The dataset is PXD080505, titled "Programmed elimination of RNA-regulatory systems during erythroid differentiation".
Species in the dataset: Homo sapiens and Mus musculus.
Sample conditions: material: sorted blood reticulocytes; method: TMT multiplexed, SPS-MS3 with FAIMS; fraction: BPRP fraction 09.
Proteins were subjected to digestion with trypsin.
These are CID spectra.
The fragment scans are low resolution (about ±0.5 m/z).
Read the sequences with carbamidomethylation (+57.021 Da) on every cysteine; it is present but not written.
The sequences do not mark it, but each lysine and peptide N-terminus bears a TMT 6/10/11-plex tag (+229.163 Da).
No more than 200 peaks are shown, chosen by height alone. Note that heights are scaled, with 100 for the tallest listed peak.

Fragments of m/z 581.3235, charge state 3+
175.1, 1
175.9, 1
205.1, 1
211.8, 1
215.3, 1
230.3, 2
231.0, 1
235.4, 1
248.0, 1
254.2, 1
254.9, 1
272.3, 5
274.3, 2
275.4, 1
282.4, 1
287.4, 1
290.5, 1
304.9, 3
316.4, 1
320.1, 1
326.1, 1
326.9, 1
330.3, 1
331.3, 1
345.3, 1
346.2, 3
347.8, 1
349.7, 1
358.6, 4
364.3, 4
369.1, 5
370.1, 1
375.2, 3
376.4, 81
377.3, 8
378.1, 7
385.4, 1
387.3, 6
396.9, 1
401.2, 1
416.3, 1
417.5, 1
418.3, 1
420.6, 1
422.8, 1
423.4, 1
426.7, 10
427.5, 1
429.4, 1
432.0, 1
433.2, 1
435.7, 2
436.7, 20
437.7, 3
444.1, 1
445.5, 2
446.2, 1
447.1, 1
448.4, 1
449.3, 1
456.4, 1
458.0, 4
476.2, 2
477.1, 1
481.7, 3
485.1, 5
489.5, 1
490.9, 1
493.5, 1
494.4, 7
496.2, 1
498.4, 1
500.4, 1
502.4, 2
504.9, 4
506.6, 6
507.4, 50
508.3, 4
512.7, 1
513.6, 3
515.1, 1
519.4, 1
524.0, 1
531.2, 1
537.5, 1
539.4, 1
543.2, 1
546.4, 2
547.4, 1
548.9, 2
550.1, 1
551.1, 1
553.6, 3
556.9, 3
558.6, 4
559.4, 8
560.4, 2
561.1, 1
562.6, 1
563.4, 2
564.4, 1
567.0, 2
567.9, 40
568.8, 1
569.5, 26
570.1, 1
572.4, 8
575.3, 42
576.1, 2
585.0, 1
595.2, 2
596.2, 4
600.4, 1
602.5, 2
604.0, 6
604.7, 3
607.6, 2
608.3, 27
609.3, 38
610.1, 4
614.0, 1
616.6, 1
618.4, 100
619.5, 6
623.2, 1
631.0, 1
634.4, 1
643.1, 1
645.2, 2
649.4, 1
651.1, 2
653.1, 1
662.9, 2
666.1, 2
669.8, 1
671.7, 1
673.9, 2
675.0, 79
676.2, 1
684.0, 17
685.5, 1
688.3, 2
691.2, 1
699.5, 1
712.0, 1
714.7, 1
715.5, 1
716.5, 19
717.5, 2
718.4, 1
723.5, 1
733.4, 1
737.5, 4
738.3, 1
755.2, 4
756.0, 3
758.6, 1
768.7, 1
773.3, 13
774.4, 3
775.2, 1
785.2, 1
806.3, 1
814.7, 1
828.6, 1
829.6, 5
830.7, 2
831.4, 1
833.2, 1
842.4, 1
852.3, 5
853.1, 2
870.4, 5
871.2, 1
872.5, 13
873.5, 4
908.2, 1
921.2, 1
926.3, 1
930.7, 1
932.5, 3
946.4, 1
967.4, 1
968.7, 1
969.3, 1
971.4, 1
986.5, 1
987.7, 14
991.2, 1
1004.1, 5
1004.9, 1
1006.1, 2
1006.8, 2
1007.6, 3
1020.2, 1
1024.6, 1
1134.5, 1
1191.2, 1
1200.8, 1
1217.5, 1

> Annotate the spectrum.
mz,ion
376.4,y1
377.3,y1 isotope
436.7,b7++
494.4,b8++
507.4,y2
508.3,y2 isotope
567.9,b9++
575.3,precursor-H2O+++
608.3,y3
609.3,b10-H2O++
618.4,b10++
675.0,b11-H2O++
684.0,b11++ or y11-H2O++
716.5,b5
717.5,b5 isotope
737.5,y4-H2O
738.3,y4-H2O isotope
773.3,b6
774.4,b6 isotope
870.4,y5
871.2,y5 isotope
872.5,b7
873.5,b7 isotope
987.7,b8

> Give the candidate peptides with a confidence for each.
QGSTIGVDFTMK
Confidence in the match: secure, 99%

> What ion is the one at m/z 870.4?
m/z: 870.4 | Ion: y5 | Description: the last 5 residues (DFTMK), charge 1+

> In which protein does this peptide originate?
Ras-related protein Rab-43 (RAB43, Q86YS6, Homo sapiens), residues 47 to 58 (shared; other genes: 1).

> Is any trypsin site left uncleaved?
Missed sites: 0.

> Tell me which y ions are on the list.
y1, y2, y3 and y5.